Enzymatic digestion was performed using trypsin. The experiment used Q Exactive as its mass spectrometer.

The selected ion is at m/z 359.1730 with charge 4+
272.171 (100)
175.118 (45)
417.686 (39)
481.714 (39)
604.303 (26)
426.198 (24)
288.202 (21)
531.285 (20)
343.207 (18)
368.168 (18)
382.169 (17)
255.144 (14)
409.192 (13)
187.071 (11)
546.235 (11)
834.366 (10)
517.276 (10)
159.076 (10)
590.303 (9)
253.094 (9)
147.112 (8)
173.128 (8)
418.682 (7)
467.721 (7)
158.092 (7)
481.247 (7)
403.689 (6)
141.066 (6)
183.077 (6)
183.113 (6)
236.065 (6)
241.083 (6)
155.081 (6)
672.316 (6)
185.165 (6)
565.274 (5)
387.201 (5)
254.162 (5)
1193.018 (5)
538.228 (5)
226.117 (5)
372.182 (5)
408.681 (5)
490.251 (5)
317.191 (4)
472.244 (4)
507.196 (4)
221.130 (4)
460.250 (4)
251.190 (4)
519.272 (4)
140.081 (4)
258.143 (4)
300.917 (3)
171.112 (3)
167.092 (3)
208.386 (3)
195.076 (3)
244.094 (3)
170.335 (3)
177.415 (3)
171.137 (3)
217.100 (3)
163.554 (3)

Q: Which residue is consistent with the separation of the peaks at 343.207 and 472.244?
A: For a gap of 129.037, the match is glutamate (E), with residue mass 129.043.

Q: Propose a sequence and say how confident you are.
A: DHRPPC[+57.0215]AQEAPR
Confidence: near certain, 99%

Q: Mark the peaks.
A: 175.118 y1 | 272.171 y2 | 343.207 y3 | 472.244 y4 | 253.094 b2 | 409.192 b3 | 382.169 b6++ | 834.366 b7 | 417.686 b7++ | 481.714 b8++ | 546.235 b9++ | 158.092 y1-NH3 | 254.162 y2-H2O | 255.144 y2-NH3 | 408.681 b7-H2O++ | 426.198 int(QEAP)

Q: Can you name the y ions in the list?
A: y1, y2, y3 and y4.

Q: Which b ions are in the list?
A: b2, b3, b6, b7, b8 and b9.